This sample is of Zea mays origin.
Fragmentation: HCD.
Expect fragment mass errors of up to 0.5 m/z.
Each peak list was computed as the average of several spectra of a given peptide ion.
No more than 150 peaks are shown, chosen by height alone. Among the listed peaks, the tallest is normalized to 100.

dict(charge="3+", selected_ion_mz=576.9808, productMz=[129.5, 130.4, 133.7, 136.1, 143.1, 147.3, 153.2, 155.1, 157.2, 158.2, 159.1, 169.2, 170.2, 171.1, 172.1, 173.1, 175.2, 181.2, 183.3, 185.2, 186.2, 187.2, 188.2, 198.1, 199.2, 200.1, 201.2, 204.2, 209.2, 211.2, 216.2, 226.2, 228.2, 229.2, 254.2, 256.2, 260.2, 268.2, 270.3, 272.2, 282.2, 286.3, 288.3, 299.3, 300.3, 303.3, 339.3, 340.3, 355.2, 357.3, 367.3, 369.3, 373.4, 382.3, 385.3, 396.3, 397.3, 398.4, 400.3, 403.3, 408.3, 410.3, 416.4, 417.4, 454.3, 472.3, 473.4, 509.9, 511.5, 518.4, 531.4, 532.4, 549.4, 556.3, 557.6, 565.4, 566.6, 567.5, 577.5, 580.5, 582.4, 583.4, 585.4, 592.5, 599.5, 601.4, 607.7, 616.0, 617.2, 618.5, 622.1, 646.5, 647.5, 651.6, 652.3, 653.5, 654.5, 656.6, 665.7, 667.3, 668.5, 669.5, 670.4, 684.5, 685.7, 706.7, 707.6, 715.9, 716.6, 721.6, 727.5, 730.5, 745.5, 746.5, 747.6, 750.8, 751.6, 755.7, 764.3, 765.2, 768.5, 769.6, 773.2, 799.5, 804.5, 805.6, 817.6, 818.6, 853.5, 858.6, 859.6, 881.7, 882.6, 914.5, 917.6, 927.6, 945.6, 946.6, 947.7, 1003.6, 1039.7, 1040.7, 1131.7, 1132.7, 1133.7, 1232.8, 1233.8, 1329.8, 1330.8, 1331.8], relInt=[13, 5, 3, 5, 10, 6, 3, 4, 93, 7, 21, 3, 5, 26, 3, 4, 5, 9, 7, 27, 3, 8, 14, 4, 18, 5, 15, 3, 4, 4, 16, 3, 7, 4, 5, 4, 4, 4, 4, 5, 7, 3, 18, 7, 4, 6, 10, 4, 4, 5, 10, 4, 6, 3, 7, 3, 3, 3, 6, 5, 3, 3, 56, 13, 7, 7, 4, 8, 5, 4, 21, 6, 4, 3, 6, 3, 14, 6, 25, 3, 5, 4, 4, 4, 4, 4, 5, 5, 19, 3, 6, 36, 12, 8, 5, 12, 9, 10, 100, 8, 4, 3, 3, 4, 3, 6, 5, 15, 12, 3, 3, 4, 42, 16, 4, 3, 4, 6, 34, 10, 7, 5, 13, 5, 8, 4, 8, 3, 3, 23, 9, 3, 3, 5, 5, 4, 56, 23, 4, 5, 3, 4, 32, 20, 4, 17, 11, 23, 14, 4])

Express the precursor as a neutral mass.
M = (m/z − 1.00728) × 3 = 1727.921 Da.

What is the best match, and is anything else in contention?
- ALNTPTWSLVDDIRK [confident]

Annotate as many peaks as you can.
147.3 -> y1; 157.2 -> a2; 159.1 -> imm W; 185.2 -> b2; 282.2 -> b3-NH3; 299.3 -> b3; 303.3 -> y2; 382.3 -> b4-H2O; 400.3 -> b4; 416.4 -> y3; 417.4 -> y3 13C; 531.4 -> y4; 532.4 -> y4 13C; 566.6 -> y9^2+; 617.2 -> y10^2+; 646.5 -> y5; 647.5 -> y5 13C; 665.7 -> y11^2+; 715.9 -> y12^2+; 727.5 -> y6-H2O; 745.5 -> y6; 746.5 -> y6 13C; 773.2 -> y13^2+; 858.6 -> y7; 859.6 -> y7 13C; 945.6 -> y8; 946.6 -> y8 13C; 1131.7 -> y9; 1132.7 -> y9 13C; 1232.8 -> y10; 1233.8 -> y10 13C; 1329.8 -> y11; 1330.8 -> y11 13C

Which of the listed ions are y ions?
y1, y2, y3, y4, y5, y6, y7, y8, y9, y10, y11, y12 and y13.